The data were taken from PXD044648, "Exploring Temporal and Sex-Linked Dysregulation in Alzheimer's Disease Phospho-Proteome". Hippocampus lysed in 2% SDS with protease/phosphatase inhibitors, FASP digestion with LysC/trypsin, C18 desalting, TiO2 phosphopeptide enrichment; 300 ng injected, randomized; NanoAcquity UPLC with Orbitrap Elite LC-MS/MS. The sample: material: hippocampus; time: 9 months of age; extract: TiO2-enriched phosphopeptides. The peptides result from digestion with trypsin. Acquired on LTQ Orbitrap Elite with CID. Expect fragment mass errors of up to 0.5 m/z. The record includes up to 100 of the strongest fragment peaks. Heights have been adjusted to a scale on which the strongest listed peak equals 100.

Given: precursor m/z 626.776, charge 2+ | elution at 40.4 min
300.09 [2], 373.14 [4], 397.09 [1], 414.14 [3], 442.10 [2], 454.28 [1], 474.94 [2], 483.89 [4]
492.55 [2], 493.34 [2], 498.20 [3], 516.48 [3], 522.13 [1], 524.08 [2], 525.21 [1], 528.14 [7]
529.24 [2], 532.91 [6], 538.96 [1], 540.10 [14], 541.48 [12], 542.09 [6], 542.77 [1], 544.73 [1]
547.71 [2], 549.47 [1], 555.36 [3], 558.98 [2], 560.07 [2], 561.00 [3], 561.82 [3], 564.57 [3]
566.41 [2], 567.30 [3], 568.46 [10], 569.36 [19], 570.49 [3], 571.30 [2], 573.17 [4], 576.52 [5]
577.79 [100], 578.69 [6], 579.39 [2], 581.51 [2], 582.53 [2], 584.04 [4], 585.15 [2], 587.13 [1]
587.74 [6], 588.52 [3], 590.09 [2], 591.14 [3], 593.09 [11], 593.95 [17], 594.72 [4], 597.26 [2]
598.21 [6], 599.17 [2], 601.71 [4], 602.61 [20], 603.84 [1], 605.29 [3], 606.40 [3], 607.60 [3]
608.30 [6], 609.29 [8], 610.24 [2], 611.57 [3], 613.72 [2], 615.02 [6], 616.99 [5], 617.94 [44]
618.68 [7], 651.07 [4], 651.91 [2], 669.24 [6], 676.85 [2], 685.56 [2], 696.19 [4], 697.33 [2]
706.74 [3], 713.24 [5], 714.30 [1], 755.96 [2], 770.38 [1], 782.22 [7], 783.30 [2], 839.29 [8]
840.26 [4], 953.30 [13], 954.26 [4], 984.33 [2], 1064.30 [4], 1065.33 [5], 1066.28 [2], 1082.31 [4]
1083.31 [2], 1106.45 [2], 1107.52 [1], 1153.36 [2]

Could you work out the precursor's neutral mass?
The neutral mass is 1251.537 Da, from (m/z − 1.00728) × 2.

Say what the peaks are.
mz,ion
577.79,precursor-H3PO4++
617.94,precursor-H2O++
540.10,y4
953.30,y8
541.48,y9++
839.29,y7
669.24,y5
713.24,b7
1065.33,y9-NH3
1082.31,y9
954.26,y8 13C
373.14,y3
696.19,b7-NH3
1064.30,y9-H2O
651.07,y5-H2O
840.26,y7 13C
414.14,b4
1083.31,y9 13C
1106.45,b10
442.10,y4-H3PO4
697.33,b7-NH3 13C
984.33,y9-H3PO4
651.91,y5-H2O 13C
1066.28,y9-NH3 13C
714.30,b7 13C
1107.52,b10 13C

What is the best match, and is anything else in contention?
{"VAENGLES[Phospho]PEK": "secure, 99%"}